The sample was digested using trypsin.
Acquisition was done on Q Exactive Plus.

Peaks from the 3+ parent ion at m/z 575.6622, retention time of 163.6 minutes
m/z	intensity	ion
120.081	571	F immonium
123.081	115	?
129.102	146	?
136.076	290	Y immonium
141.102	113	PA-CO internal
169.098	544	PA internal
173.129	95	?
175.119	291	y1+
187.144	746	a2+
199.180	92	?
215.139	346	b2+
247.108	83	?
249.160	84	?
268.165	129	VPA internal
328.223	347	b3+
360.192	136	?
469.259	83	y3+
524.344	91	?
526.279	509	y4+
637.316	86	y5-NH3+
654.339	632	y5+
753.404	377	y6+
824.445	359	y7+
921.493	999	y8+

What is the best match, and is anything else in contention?
- TLLLYTVPAVQGFFR (firm, 99%)

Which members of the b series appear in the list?
b2 and b3.

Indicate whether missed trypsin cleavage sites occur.
Zero.